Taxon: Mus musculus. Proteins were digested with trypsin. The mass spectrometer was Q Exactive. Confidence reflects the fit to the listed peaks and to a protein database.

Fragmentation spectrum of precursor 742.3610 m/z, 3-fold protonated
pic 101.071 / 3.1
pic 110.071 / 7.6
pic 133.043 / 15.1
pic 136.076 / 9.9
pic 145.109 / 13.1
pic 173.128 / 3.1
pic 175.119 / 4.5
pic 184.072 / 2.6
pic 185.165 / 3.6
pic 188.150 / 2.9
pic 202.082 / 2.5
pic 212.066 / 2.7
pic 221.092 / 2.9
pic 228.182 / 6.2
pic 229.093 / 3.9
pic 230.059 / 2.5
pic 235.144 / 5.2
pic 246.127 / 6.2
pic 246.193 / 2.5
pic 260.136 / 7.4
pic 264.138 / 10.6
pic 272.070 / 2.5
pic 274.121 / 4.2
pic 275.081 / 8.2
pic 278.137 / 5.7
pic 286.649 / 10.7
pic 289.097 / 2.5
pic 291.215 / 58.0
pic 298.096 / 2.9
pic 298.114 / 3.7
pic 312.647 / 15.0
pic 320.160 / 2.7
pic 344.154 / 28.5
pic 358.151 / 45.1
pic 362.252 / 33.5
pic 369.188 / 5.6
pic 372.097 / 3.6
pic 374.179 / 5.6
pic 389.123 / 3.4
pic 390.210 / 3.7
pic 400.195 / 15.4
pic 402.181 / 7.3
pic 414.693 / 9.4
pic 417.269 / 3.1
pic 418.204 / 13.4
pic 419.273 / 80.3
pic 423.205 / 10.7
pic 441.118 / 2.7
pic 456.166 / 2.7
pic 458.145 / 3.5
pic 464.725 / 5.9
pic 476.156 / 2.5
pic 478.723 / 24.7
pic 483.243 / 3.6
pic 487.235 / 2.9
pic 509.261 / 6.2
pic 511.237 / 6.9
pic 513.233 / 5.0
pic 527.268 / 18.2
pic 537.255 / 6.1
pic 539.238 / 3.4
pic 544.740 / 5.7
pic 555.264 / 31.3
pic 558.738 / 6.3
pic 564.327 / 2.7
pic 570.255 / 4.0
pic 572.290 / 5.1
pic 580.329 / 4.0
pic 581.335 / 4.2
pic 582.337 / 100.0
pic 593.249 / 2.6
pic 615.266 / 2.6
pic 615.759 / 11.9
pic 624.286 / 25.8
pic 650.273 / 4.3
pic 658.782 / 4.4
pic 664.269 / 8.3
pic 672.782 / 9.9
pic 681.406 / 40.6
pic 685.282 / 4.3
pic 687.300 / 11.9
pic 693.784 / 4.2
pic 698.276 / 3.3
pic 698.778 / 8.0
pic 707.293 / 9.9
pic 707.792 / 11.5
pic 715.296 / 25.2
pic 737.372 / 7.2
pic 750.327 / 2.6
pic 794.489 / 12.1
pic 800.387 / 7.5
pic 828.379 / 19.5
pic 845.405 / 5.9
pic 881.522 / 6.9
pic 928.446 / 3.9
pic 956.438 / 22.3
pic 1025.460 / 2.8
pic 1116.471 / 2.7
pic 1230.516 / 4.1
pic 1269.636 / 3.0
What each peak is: 291.215 = y1+, 362.252 = y2+, 419.273 = y3+, 582.337 = y4+, 681.406 = y5+, 794.489 = y6+, 881.522 = y7+, 1269.636 = y10+, 260.136 = b1+, 418.204 = b3+, 555.264 = b4+, 278.137 = b4++, 715.296 = b5+, 358.151 = b5++, 828.379 = b6+, 414.693 = b6++, 956.438 = b7+, 478.723 = b7++, 1116.471 = b8+, 558.738 = b8++, 1230.516 = b9+, 615.759 = b9++, 672.782 = b10++, 564.327 = y4-H2O+, 400.195 = b3-H2O+, 537.255 = b4-H2O+, 664.269 = b10-NH3++, 707.293 = b11-H2O++, 390.210 = a3+, 527.268 = a4+, 687.300 = a5+, 800.387 = a6+, 928.446 = a7+, 184.072 = int(NS-H2O), 202.082 = int(NS), 221.092 = int(YG), 229.093 = int(NN), 246.127 = int(C(+57.02)L-CO), 274.121 = int(C(+57.02)L), 275.081 = int(C(+57.02)N), 289.097 = int(QC(+57.02)), 298.096 = int(HC(+57.02)), 320.160 = int(VYG), 389.123 = int(C(+57.02)NN), 402.181 = int(C(+57.02)LQ), 456.166 = int(GTHC(+57.02)), 476.156 = int(C(+57.02)NNS), 539.238 = int(HC(+57.02)LQ), 101.071 = Q immonium, 110.071 = H immonium, 133.043 = C(cam) immonium, 136.076 = Y immonium, 145.109 = intact tag, 707.792 = b11-H2O++ isotope
Peptide candidates:
1. (+144.10)-DGTHC(+57.02)LQC(+57.02)NNSLVYGAK(+144.10) (99%)
Chemical formula: C87[13C]6H149N27[15N]2O30S2
Monoisotopic mass: 2224.0609 Da
Protein: Zona pellucida-binding protein 1 (Zpbp, Q62522)
Location: 331-347
Stretches of unproven order: G2-T3